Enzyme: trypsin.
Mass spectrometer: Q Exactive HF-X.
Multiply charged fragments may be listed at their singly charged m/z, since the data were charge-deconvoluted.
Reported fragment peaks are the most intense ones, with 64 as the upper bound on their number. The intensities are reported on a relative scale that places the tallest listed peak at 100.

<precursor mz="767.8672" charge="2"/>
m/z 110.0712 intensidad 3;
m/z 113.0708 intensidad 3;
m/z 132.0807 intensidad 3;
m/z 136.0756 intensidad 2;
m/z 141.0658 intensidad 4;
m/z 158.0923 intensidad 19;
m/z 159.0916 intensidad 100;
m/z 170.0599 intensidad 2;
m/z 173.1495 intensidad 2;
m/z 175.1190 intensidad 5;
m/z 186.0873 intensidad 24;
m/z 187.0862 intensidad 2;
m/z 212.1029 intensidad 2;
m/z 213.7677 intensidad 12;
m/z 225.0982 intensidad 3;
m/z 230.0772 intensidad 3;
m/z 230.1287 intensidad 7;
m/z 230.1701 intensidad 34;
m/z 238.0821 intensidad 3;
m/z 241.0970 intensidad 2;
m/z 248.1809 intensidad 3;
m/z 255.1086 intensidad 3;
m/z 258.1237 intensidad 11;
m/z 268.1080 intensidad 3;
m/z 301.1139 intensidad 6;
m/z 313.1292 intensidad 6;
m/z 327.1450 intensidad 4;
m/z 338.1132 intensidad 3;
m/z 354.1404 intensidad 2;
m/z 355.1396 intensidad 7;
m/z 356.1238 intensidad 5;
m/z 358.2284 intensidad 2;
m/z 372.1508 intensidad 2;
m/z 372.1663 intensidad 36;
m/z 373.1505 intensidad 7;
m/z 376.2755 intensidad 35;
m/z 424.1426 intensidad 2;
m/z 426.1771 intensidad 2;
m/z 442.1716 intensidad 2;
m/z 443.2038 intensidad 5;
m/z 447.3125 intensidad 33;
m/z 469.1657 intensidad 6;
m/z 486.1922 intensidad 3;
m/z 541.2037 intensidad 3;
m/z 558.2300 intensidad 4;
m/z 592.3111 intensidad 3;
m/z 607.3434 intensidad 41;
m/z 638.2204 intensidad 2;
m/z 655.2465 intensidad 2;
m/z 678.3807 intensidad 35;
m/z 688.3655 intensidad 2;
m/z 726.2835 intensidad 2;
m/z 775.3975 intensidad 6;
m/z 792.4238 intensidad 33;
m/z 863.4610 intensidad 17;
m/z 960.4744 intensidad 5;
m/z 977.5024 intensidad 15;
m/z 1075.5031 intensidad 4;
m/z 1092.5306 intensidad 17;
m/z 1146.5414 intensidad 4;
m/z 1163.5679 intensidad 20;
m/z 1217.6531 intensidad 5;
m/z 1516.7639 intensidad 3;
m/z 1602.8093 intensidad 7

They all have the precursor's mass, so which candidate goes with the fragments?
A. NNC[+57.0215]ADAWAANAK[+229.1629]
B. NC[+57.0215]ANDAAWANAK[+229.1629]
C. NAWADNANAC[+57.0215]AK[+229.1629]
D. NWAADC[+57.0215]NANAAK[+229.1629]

C: NAWADNANAC[+57.0215]AK[+229.1629]. Ion matches (b and y): 2 for A, 2 for B, 13 for C and 8 for D.

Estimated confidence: 99%
Fragment matches:
ion	m/z
imm(W)	159.09
y3	607.34
b3	372.17
y1	376.28
y4	678.38
intact tag	230.17
y5	792.42
y2	447.31
b2	186.09
y9	1163.57
a2	158.09
y6	863.46
y8	1092.53
y7	977.50
int. AW	258.12
int. WAD	373.15
b3-NH3	355.14
int. AW-CO	230.13
int. ADN	301.11
y5-NH3	775.40
b4	443.20
y7-NH3	960.47
b5	558.23
y9-NH3	1146.54
y8-NH3	1075.50
int. DN	230.08
b5-NH3	541.20
int. ADNA	372.15
b7-NH3	726.28
b6-NH3	655.25
b4-NH3	426.18